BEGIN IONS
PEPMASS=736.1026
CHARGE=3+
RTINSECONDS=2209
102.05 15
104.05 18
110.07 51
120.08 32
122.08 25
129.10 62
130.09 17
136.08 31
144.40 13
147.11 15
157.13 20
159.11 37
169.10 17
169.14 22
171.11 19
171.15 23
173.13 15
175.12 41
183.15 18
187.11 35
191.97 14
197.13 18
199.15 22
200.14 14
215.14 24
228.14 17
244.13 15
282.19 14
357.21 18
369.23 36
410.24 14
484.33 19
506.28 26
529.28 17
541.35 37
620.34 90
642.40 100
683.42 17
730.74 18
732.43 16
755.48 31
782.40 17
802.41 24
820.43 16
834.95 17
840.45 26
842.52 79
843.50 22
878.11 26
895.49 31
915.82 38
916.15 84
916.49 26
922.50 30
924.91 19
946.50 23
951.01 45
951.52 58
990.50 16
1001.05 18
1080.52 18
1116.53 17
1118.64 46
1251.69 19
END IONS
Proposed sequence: SVGILPKELAENLSITGPVLR
Posterior probability: 99%
Alternatives: n/a
Modified residues: none
Chemical formula: C99H172N26O30
Error: +5.8 ppm
Intensity explained: 26%
From protein: NADH-quinone oxidoreductase subunit D (nuoD, A0A8S0X0P8)
Order taken from the database: S1-V2, L5-N12, P18-L20
Marked peaks: 642.40 = y6, 842.52 = y8, 175.12 = y1, 159.11 = a2, 541.35 = y5, 187.11 = b2, 755.48 = y7, 484.33 = y4, 1251.69 = b12, 357.21 = b4, 169.10 = b2-H2O, 102.05 = imm(E), 244.13 = b3

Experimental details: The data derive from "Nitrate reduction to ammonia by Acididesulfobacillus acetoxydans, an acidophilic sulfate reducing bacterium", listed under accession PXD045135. Origin (species): Acididesulfobacillus acetoxydans. Digestion: trypsin. Run on Orbitrap Exploris 480, fragmented with HCD.